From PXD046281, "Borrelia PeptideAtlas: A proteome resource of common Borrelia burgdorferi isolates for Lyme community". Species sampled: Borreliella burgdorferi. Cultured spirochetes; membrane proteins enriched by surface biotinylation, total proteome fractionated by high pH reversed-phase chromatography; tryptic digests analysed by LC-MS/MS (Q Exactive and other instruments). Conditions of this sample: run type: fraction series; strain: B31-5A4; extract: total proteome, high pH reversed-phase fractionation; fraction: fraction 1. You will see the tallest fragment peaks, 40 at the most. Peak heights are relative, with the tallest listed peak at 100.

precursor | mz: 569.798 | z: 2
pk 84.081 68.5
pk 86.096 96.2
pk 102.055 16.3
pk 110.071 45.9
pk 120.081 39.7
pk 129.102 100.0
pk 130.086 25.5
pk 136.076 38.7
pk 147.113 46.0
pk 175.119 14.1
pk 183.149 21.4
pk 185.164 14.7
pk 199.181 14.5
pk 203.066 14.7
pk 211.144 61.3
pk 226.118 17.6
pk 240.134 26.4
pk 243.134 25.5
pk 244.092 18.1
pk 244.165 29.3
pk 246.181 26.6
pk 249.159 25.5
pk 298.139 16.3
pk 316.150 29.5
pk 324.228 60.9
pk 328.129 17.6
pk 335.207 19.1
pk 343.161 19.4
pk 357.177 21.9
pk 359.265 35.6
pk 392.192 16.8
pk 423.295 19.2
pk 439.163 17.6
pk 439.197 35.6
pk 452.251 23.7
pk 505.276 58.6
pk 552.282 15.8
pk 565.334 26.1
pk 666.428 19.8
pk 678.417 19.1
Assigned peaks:
| m/z | ion |
|---|---|
| 84.081 | imm. K-NH3 |
| 86.096 | imm. L/I |
| 102.055 | a1 |
| 129.102 | y1-H2O |
| 130.086 | y1-NH3 |
| 147.113 | y1 |
| 244.092 | b2 |
| 357.177 | b3 |
| 505.276 | y8(2+) |
| 552.282 | b5-H2O |
Potential peptides:
1. [Acetyl]-SNIRGKT[Phospho]IK	0.85
2. [Acetyl]-S[Phospho]NIRGKTIK	0.05
Modified residues: acetylation on the N-terminus and phosphorylation on T7 | Chemical formula: C45H84N15O17P | Matched intensity: 37% | Neutral mass: 1137.581 Da | Residues the ladder does not order: R4-I8